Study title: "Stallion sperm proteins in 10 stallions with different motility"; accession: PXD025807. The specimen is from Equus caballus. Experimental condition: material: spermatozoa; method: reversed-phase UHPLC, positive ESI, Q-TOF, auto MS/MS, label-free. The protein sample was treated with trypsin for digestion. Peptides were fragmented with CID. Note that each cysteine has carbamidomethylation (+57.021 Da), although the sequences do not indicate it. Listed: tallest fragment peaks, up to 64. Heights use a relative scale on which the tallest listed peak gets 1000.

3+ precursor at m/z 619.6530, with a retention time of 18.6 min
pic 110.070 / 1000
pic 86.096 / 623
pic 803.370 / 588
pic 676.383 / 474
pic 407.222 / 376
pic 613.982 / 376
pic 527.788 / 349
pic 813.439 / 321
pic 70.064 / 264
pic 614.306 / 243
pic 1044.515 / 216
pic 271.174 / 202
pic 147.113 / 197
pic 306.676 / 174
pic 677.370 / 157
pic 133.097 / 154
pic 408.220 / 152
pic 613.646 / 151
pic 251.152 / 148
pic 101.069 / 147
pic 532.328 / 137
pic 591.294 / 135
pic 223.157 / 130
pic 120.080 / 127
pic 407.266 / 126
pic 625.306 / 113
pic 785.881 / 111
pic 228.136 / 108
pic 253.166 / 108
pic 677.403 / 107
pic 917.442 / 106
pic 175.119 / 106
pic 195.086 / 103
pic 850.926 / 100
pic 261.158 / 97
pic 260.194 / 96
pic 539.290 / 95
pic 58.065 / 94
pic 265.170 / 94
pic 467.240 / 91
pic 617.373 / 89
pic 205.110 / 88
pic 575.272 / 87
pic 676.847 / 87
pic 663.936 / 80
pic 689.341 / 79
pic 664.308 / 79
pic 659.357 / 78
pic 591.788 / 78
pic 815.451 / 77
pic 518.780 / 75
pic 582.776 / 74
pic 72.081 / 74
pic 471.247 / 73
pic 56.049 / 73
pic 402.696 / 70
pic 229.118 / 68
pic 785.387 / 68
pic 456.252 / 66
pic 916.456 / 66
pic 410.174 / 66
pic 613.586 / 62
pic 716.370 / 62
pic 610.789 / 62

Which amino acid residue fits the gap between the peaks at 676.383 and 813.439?
A difference of 137.056 is observed; it matches histidine (H), residue mass 137.059.

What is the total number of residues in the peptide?
16 amino acid residues.

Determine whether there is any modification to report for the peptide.
Modifications to report: none.

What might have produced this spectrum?
LRGETMDLQHGSPFLR
Match probability: 99%
Other candidates: none close

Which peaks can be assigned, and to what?
imm P = 70.064, imm L/I = 86.096, imm H = 110.070, imm F = 120.080, y1 = 175.119, int HG = 195.086, int DL = 229.118, b2-NH3 = 253.166, int FL = 261.158, y2-NH3 = 271.174, y7²⁺ = 407.222, b4 = 456.252, y8²⁺ = 471.247, y9-H2O²⁺ = 518.780, y9²⁺ = 527.788, y4 = 532.328, b5-H2O = 539.290, b10-NH3²⁺ = 582.776, b10²⁺ = 591.294, b11-H2O²⁺ = 610.789, prec-H2O³⁺ = 613.646, prec-NH3³⁺ = 613.982, y6-NH3 = 659.357, y6 = 676.383, b14²⁺ = 785.387, y14-NH3²⁺ = 785.881, b7 = 803.370, y7 = 813.439, b8 = 916.456, b9 = 1044.515

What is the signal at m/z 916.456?
Ion b8 is the peak at m/z 916.456: the first 8 residues (LRGETMDL), charge 1+.

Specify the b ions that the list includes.
b4, b7, b8, b9, b10 and b14.

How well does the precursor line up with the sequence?
A theoretical m/z of 619.6527 puts the error at +0.5 ppm.

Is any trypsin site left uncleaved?
Missed cleavages: 1; C-terminal to R2.